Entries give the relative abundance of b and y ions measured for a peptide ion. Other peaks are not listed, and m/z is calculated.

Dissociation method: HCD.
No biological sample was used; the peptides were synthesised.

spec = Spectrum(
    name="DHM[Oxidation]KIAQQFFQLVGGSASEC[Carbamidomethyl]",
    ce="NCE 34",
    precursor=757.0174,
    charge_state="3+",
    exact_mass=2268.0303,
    ions=[(179.048, 999, "y1"), (253.093, 110, "b2"), (308.091, 90, "y2"), (395.123, 80, "y3"), (400.129, 40, "b3"), (466.160, 20, "y4"), (484.735, 20, "b8^2+"), (528.224, 20, "b4"), (558.269, 50, "b9^2+"), (631.803, 60, "b10^2+"), (641.308, 40, "b5"), (667.235, 30, "y7"), (695.832, 170, "b11^2+"), (712.345, 30, "b6"), (752.374, 120, "b12^2+"), (801.909, 30, "b13^2+"), (840.403, 20, "b7"), (968.462, 20, "b8"), (1115.530, 10, "b9")]
)

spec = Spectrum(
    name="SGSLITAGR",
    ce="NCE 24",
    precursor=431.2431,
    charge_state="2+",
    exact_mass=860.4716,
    ions=[(145.061, 100, "b2"), (175.119, 20, "y1"), (232.093, 250, "b3"), (232.140, 50, "y2"), (259.158, 40, "y5^2+"), (303.178, 140, "y3"), (315.700, 20, "y6^2+"), (345.177, 180, "b4"), (359.216, 20, "y7^2+"), (404.225, 999, "y4"), (458.261, 60, "b5"), (517.309, 839, "y5"), (630.393, 180, "y6"), (717.425, 90, "y7"), (774.447, 20, "y8")]
)

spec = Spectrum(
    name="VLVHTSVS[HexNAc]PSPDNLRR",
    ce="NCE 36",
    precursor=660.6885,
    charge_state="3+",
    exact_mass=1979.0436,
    ions=[(175.119, 579, "y1"), (213.160, 999, "b2"), (279.677, 529, "y4^2+"), (312.228, 50, "b3"), (385.717, 160, "y6^2+"), (449.287, 210, "b4"), (477.759, 300, "y8^2+"), (550.335, 160, "b5"), (558.347, 529, "y4"), (637.367, 80, "b6"), (715.865, 210, "y11^2+"), (766.389, 270, "y12^2+"), (770.427, 120, "y6"), (834.919, 210, "y13^2+"), (884.453, 200, "y14^2+"), (954.512, 130, "y8"), (1210.631, 140, "b10")]
)

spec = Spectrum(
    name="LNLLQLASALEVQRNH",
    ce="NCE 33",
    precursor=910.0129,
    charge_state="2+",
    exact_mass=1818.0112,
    ions=[(156.077, 160, "y1"), (228.134, 979, "b2"), (270.120, 40, "y2"), (341.218, 999, "b3"), (426.221, 90, "y3"), (454.302, 170, "b4"), (554.279, 150, "y4"), (562.794, 20, "y10^2+"), (582.361, 160, "b5"), (619.336, 40, "y11^2+"), (653.348, 190, "y5"), (683.365, 70, "y12^2+"), (695.445, 70, "b6"), (739.907, 80, "y13^2+"), (766.482, 40, "b7"), (782.390, 210, "y6"), (796.449, 50, "y14^2+"), (853.471, 30, "y15^2+"), (895.474, 250, "y7"), (924.551, 20, "b9"), (966.512, 230, "y8"), (1053.544, 619, "y9"), (1124.581, 769, "y10"), (1237.665, 509, "y11"), (1365.723, 430, "y12"), (1478.807, 100, "y13"), (1549.906, 10, "b14"), (1591.891, 20, "y14"), (1663.949, 30, "b15")]
)

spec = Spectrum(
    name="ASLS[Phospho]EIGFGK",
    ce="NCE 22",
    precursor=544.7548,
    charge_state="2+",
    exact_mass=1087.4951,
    ions=[(147.113, 190, "y1"), (159.076, 260, "b2"), (204.134, 659, "y2"), (272.160, 70, "b3"), (351.203, 220, "y3"), (408.224, 899, "y4"), (465.720, 999, "y8^2+"), (509.236, 619, "y9^2+"), (521.308, 260, "y5"), (568.201, 130, "b5"), (650.351, 180, "y6"), (681.286, 90, "b6"), (738.307, 70, "b7"), (817.349, 829, "y7"), (885.375, 110, "b8"), (930.433, 280, "y8"), (1017.465, 110, "y9")]
)

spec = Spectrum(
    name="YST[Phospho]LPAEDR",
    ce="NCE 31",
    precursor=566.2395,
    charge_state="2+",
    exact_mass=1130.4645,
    ions=[(175.119, 60, "y1"), (251.103, 80, "b2"), (290.146, 60, "y2"), (294.143, 340, "y5^2+"), (350.685, 10, "y6^2+"), (419.188, 10, "y3"), (432.117, 80, "b3"), (490.226, 60, "y4"), (587.278, 999, "y5"), (700.362, 120, "y6"), (968.408, 10, "y8")]
)

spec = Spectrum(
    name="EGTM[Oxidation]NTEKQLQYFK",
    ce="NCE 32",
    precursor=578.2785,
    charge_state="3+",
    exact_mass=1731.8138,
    ions=[(147.113, 769, "y1"), (187.071, 60, "b2"), (294.181, 839, "y2"), (349.697, 40, "y5^2+"), (457.245, 899, "y3"), (477.774, 340, "y7^2+"), (542.295, 180, "y8^2+"), (585.303, 809, "y4"), (592.819, 460, "y9^2+"), (649.841, 889, "y10^2+"), (698.387, 999, "y5"), (723.358, 380, "y11^2+"), (773.882, 180, "y12^2+"), (802.393, 210, "y13^2+"), (826.446, 699, "y6"), (954.541, 280, "y7"), (1083.583, 100, "y8")]
)